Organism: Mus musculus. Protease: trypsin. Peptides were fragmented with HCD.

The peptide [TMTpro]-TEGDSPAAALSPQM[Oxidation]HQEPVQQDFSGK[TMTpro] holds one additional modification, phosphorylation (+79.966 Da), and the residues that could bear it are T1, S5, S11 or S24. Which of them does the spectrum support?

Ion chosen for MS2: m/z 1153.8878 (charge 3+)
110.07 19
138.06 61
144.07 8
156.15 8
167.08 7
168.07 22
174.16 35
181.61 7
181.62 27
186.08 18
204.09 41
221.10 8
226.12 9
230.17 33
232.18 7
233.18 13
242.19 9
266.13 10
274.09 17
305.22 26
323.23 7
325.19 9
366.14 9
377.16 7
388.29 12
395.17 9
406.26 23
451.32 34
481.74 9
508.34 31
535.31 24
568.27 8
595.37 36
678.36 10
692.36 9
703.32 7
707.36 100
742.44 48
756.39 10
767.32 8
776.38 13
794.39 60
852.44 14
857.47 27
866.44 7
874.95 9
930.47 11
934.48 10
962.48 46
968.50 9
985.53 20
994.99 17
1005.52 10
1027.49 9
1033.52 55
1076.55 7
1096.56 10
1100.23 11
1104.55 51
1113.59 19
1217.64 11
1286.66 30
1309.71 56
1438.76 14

Putting the modification on S11 matches b5 at 794.39, b8 at 1033.52 and b9 at 1104.55; putting it on S5 does not. S11, not T1, is consistent with b4 at 707.36, b5 at 794.39 and b8 at 1033.52. Localization to S11 is in line with y3 at 595.37, y4 at 742.44 and y9 at 1309.71; localization to S24 is not. The residue carrying it is S11: [TMTpro]-TEGDSPAAALS[Phospho]PQM[Oxidation]HQEPVQQDFSGK[TMTpro].

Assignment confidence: almost certain
Annotated peaks:
b4 707.36
b5 794.39
y9 1309.71
b8 1033.52
b9 1104.55
y4 742.44
b7 962.48
y3 595.37
y1 451.32
y2 508.34
b11-H3PO4 1286.66
y5 857.47
intact tag 305.22
b2 535.31
b1 406.26
y6 985.53
imm(H) 110.07
y7 1113.59
y10 1438.76
y12++ 852.44
b5-H2O 776.38
b10 1217.64
a7 934.48
a8 1005.52
y7-NH3 1096.56
internal-HQ 266.13
internal-PQ 226.12
y6-NH3 968.50
internal-HQE 395.17
internal-PVQ 325.19
internal-PVQQD 568.27
internal-PQM[Oxidation]HQE 767.32
a9 1076.55
internal-HQE-H2O 377.16